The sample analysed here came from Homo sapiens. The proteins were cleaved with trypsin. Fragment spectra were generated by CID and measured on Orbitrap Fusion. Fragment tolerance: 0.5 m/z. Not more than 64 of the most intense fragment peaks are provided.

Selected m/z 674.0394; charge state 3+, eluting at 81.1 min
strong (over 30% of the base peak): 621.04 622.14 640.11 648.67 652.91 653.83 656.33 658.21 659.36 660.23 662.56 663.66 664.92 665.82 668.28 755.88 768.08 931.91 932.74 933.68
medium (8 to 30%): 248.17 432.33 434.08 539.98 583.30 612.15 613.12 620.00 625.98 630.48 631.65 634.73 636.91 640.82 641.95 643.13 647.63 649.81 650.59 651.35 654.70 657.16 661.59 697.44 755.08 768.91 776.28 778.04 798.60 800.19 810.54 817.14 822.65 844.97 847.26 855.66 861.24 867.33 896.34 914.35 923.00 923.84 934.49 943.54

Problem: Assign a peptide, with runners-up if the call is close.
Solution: [+229.1629]-FK[+229.1629]C[+57.0215]PSSGTPNPTLR (0.95)

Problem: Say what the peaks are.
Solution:
| m/z | ion |
|---|---|
| 539.98 | b5^2 |
| 583.30 | b6^2 or y5-NH3 |
| 612.15 | b7^2 |
| 662.56 | b8^2 |
| 668.28 | precursor-H2O^3 |
| 697.44 | y6 |
| 768.08 | b10^2 |
| 798.60 | y7 |
| 822.65 | y13^2 |
| 855.66 | y8 |
| 867.33 | b12^2 |
| 923.84 | b13^2 |